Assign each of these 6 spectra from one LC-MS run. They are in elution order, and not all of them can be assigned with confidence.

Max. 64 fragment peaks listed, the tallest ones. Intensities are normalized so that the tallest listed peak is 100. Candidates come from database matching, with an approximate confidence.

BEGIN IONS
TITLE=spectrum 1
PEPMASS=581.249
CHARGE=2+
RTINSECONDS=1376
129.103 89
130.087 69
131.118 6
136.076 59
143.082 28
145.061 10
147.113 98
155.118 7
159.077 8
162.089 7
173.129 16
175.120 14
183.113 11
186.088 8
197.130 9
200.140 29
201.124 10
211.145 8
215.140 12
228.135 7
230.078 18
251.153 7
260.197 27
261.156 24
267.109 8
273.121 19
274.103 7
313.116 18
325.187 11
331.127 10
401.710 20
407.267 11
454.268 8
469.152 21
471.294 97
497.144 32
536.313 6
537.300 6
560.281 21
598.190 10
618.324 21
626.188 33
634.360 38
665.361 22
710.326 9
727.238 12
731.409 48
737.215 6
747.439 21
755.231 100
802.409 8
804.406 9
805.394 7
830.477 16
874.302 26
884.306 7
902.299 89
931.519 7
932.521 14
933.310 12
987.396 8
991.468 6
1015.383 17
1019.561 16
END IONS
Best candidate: C(pyrocam)SEHEEFLK - 0.70
Marked peaks: b6 at 755.231; y1 at 147.113; b7 at 902.299; y1-H2O at 129.103; y1-NH3 at 130.087; b5 at 626.188; b4 at 497.144; y2 at 260.197; a7 at 874.302; a4 at 469.152; y6 2+ at 401.710; b8 at 1015.383; a6 at 727.238; y3 at 407.267; a5 at 598.190; y6 at 802.409; b6-H2O at 737.215; y4 at 536.313

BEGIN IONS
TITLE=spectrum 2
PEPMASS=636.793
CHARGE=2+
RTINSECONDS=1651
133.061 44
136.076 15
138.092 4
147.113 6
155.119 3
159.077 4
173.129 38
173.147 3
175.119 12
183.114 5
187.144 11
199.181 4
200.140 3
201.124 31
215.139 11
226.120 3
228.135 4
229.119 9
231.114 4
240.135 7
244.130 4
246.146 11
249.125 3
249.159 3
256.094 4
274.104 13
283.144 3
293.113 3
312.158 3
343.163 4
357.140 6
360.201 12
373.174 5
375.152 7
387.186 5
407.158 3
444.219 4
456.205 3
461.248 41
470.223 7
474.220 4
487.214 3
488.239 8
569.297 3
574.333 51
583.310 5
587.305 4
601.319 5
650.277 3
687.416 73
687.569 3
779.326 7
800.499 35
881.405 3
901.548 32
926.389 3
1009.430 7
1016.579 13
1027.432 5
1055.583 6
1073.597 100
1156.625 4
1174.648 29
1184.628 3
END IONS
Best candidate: DKNEYEFTLN - 0.90
Mods: none
Marked peaks: y1 at 133.061; immonium Y at 136.076; y2 at 246.146; y2-NH3 at 229.119; b6 at 779.326; b8-H2O at 1009.430; b8 at 1027.432; y2-H2O at 228.135; b2 at 244.130; b7 at 926.389; b2-H2O at 226.120; b5 at 650.277; b4 at 487.214

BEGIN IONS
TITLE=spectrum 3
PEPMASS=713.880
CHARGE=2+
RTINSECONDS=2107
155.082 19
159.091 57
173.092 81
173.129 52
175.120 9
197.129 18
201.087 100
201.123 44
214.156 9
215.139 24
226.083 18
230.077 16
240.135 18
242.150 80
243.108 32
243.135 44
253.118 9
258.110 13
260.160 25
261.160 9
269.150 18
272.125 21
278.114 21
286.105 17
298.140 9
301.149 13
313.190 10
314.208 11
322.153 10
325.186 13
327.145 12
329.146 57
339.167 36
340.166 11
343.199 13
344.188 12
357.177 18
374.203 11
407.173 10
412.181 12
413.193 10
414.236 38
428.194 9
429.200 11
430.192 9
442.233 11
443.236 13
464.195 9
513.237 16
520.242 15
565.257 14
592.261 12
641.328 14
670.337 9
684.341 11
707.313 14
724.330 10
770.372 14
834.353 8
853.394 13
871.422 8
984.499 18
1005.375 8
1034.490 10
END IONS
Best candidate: SIIETIEKPYSF - 0.90
Mods: none
Marked peaks: a2 at 173.129; b2 at 201.123; y8 at 984.499; y4 at 513.237; y6 at 770.372; y5 at 641.328; b3 at 314.208; y7 2+ at 442.233; y2 at 253.118

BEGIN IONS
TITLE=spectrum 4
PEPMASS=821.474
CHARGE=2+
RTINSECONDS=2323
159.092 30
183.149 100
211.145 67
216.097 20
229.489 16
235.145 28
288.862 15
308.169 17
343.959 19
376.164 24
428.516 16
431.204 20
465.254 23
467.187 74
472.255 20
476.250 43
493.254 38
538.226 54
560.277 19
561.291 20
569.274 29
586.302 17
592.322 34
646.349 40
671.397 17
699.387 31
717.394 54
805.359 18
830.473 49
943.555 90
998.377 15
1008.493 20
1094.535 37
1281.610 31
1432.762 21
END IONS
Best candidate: PLFNNIIIAGINSQK - 0.99
Mods: none
Marked peaks: a2 at 183.149; y9 at 943.555; b2 at 211.145; y7 at 717.394; y8 at 830.473; y4 at 476.250; y6 at 646.349; b6 at 699.387; b5-NH3 at 569.274; internal-FNN at 376.164; b4 at 472.255; internal-SQ at 216.097; b5 at 586.302

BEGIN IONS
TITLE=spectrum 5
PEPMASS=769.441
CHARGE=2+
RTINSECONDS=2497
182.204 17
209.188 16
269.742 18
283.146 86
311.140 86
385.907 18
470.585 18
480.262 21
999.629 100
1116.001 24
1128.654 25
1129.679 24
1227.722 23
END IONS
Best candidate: YFVEPSLITIVTR - 0.85
Mods: none
Marked peaks: y9 at 999.629; a2 at 283.146; b2 at 311.140; y10 at 1128.654; y11 at 1227.722

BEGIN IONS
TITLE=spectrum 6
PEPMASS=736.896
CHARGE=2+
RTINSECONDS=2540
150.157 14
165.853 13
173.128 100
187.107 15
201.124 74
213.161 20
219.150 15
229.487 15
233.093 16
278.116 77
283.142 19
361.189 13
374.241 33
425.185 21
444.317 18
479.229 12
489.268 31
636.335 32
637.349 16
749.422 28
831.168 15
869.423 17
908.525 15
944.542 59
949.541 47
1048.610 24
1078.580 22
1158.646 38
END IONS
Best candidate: YNFVTVLFN(deam)NLK - 0.95
Mods: deamidation on N9
Marked peaks: b2 at 278.116; y8 at 949.541; y3 at 374.241; y5 at 636.335; y4 at 489.268; y6 at 749.422; y9 at 1048.610; b3 at 425.185; internal-NFV at 361.189

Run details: Sample details: organism: Plasmodium falciparum; strain: NF54; extract: streptavidin pull-down of biotinylated proteins; method: nanoLC-MS/MS Orbitrap Exploris 480 DDA positive mode. The sample was digested using trypsin. MS/MS fragmentation: HCD.